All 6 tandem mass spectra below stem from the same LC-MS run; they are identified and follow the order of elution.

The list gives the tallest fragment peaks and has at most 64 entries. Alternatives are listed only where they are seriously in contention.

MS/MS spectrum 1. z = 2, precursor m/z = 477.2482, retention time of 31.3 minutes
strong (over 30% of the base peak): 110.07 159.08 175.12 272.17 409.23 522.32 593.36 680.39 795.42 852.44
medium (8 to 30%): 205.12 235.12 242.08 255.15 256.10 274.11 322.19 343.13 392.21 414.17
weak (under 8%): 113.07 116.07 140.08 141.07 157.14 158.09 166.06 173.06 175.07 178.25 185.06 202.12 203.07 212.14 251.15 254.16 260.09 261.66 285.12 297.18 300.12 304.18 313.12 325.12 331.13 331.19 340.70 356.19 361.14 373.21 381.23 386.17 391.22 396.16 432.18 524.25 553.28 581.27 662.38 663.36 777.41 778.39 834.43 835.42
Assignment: TGDSAIHPR
How sure: high
Modifications: none
Explained peaks: 175.12 is y1, 272.17 is y2, 409.23 is y3, 522.32 is y4, 261.66 is y4++, 593.36 is y5, 297.18 is y5++, 680.39 is y6, 340.70 is y6++, 795.42 is y7, 852.44 is y8, 159.08 is b2, 274.11 is b3, 361.14 is b4, 432.18 is b5, 158.09 is y1-NH3, 254.16 is y2-H2O, 255.15 is y2-NH3, 391.22 is y3-H2O, 392.21 is y3-NH3, 662.38 is y6-H2O, 663.36 is y6-NH3, 777.41 is y7-H2O, 778.39 is y7-NH3, 834.43 is y8-H2O, 835.42 is y8-NH3, 141.07 is b2-H2O, 256.10 is b3-H2O, 343.13 is b4-H2O, 414.17 is b5-H2O, 173.06 is internal-GD, 175.07 is internal-DS-CO, 185.06 is internal-DS-H2O, 203.07 is internal-DS, 235.12 is internal-HP, 242.08 is internal-GDS-H2O, 251.15 is internal-IH, 260.09 is internal-GDS, 322.19 is internal-AIH, 331.13 is internal-GDSA, 110.07 is immonium H

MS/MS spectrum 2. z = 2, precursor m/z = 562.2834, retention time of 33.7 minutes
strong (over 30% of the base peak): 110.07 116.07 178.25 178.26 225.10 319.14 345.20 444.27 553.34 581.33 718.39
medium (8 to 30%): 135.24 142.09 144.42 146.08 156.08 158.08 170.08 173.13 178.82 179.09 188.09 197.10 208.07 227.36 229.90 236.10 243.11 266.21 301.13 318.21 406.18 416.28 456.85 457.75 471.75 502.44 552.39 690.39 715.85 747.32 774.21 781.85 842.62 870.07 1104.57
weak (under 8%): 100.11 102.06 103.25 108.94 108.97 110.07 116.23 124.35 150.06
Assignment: [+229.1629]-DVHHSHY
How sure: high
Modifications: a TMT 6/10/11-plex tag on the N-terminus
Explained peaks: 319.14 is y2, 406.18 is y3, 345.20 is b1, 444.27 is b2, 581.33 is b3, 718.39 is b4, 471.75 is b6++, 301.13 is y2-H2O, 416.28 is a2, 553.34 is a3, 690.39 is a4, 197.10 is internal-HS-CO, 225.10 is internal-HS, 110.07 is immonium H

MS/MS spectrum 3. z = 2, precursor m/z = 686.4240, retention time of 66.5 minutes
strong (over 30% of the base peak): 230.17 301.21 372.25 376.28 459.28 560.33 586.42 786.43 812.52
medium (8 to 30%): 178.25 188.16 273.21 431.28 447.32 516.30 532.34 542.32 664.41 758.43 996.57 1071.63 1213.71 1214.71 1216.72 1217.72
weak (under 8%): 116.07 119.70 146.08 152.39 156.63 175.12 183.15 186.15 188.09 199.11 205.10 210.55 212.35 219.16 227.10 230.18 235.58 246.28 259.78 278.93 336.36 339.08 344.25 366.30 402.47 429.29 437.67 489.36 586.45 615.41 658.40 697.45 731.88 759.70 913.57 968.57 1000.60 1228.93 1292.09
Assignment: [+229.1629]-AASTPEPIK[+229.1629]
How sure: high
Modifications: a TMT 6/10/11-plex tag on the N-terminus and a TMT 6/10/11-plex tag on K9
Explained peaks: 376.28 is y1, 489.36 is y2, 586.42 is y3, 812.52 is y5, 913.57 is y6, 1000.60 is y7, 1071.63 is y8, 301.21 is b1, 372.25 is b2, 459.28 is b3, 560.33 is b4, 786.43 is b6, 996.57 is b8, 697.45 is y4-H2O, 542.32 is b4-H2O, 273.21 is a1, 344.25 is a2, 431.28 is a3, 532.34 is a4, 758.43 is a6, 968.57 is a8, 199.11 is internal-TP, 227.10 is internal-PE, 230.17 is tag ion

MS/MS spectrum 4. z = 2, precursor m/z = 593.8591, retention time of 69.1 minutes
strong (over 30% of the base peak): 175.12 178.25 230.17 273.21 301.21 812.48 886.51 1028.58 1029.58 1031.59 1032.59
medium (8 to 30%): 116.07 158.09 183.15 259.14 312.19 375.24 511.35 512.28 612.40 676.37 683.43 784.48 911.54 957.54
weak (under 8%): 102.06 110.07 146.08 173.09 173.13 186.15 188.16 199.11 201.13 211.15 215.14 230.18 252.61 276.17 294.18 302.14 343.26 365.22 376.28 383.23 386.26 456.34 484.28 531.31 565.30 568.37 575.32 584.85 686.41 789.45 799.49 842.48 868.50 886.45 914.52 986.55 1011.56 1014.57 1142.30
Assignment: [+229.1629]-APLTAEVTR
How sure: high
Modifications: a TMT 6/10/11-plex tag on the N-terminus
Explained peaks: 175.12 is y1, 276.17 is y2, 375.24 is y3, 575.32 is y5, 676.37 is y6, 789.45 is y7, 886.51 is y8, 301.21 is b1, 511.35 is b3, 612.40 is b4, 683.43 is b5, 812.48 is b6, 911.54 is b7, 158.09 is y1-NH3, 259.14 is y2-NH3, 868.50 is y8-H2O, 273.21 is a1, 784.48 is a6, 584.85 is precursor-H2O++, 173.09 is internal-TA, 173.13 is internal-VT-CO, 183.15 is internal-PL-CO, 201.13 is internal-VT, 211.15 is internal-PL, 215.14 is internal-LT, 294.18 is internal-PLT-H2O, 302.14 is internal-TAE, 312.19 is internal-PLT, 383.23 is internal-PLTA, 512.28 is internal-PLTAE, 102.06 is immonium E, 230.17 is tag ion

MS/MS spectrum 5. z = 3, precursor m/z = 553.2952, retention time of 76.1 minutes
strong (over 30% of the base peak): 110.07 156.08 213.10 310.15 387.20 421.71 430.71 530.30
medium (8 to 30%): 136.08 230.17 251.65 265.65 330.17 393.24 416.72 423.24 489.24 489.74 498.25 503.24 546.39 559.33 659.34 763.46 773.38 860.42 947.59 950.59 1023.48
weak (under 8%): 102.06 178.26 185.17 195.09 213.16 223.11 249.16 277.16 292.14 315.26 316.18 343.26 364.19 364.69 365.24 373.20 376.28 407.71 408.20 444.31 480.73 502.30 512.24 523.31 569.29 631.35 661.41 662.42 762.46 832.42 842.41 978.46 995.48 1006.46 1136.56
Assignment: [+229.1629]-YHENSYIVIPGH
How sure: high
Modifications: a TMT 6/10/11-plex tag on the N-terminus
Explained peaks: 156.08 is y1, 213.10 is y2, 310.15 is y3, 423.24 is y4, 393.24 is b1, 530.30 is b2, 265.65 is b2++, 659.34 is b3, 330.17 is b3++, 773.38 is b4, 387.20 is b4++, 860.42 is b5, 430.71 is b5++, 1023.48 is b6, 512.24 is b6++, 1136.56 is b7, 195.09 is y2-H2O, 292.14 is y3-H2O, 842.41 is b5-H2O, 421.71 is b5-H2O++, 1006.46 is b6-NH3, 503.24 is b6-H2O++, 365.24 is a1, 502.30 is a2, 631.35 is a3, 832.42 is a5, 995.48 is a6, 185.17 is internal-IV-CO, 213.16 is internal-IV, 249.16 is internal-YI-CO, 277.16 is internal-YI, 364.19 is internal-SYI, 102.06 is immonium E, 110.07 is immonium H, 136.08 is immonium Y, 230.17 is tag ion

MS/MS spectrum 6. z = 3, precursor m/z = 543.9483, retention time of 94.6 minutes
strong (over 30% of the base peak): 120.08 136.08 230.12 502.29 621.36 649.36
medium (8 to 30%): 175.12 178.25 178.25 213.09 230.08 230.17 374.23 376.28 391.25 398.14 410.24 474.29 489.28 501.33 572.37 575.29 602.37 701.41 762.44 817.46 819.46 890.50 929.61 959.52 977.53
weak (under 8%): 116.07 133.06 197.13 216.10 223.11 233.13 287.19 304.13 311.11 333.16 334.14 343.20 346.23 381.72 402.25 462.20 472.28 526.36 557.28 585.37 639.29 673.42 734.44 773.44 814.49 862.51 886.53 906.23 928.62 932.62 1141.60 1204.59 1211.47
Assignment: [+229.1629]-GSQFIGASYM[+15.9949]IPN
How sure: high
Modifications: a TMT 6/10/11-plex tag on the N-terminus and oxidation on M10
Explained peaks: 133.06 is y1, 230.12 is y2, 343.20 is y3, 287.19 is b1, 374.23 is b2, 502.29 is b3, 649.36 is b4, 762.44 is b5, 819.46 is b6, 890.50 is b7, 977.53 is b8, 213.09 is y2-NH3, 959.52 is b8-H2O, 346.23 is a2, 474.29 is a3, 621.36 is a4, 734.44 is a5, 862.51 is a7, 216.10 is internal-SQ, 311.11 is internal-YM[+15.9949], 398.14 is internal-SYM[+15.9949], 120.08 is immonium F, 136.08 is immonium Y, 230.17 is tag ion

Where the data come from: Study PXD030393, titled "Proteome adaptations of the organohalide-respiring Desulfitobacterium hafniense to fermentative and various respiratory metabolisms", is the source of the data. organism=Desulfitobacterium hafniense DCB-2. Conditions of this sample: strain: DCB-2; material: cells; extract: OFF-Gel peptide fraction; fraction: 08. Cleavage enzyme: trypsin. These are HCD spectra acquired on Orbitrap Fusion Lumos.